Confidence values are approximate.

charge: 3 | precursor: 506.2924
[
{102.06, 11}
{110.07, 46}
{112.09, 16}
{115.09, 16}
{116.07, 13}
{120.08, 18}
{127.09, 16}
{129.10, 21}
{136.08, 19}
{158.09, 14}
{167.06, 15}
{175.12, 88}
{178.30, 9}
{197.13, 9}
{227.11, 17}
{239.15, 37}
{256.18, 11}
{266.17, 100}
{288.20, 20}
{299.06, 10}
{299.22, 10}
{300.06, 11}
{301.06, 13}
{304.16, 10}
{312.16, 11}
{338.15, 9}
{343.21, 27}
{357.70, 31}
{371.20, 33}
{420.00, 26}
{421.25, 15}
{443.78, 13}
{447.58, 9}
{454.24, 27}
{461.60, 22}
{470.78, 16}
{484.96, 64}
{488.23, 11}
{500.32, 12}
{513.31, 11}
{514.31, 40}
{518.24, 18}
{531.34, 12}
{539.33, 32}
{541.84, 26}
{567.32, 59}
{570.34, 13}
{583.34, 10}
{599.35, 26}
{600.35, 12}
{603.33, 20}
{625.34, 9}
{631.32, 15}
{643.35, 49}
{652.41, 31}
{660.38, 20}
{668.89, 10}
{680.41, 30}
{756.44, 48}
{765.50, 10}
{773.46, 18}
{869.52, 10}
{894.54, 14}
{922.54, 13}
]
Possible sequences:
1. VRDM[Oxidation]LILESRIR - high
Modifications: oxidation on M4
Molecular formula: C64H117N21O19S
Neutral mass: 1515.855 Da
Fragment annotation:
ion	m/z
y1+	175.12
y2+	288.20
y4+	531.34
y4++	266.17
y5+	660.38
y6+	773.46
y7++	443.78
y8++	500.32
b2+	256.18
b3+	371.20
b4+	518.24
b5+	631.32
y1-NH3+	158.09
y4-NH3+	514.31
y5-NH3+	643.35
y6-NH3+	756.44
y7-NH3+	869.52
b2-NH3+	239.15
b2-NH3++	120.08
b4-CH4SO+	454.24
b5-CH4SO+	567.32
b6-CH4SO+	680.41
b8-CH4SO+	922.54
a3+	343.21
a5+	603.33
precursor-CH4SO+++	484.96
immonium E	102.06
immonium R-NH3	112.09

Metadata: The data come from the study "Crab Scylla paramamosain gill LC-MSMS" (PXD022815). In terms of species, the sample is from Scylla paramamosain. Digestion enzyme: trypsin. Fragmentation by HCD; spectra measured on Orbitrap Fusion Lumos.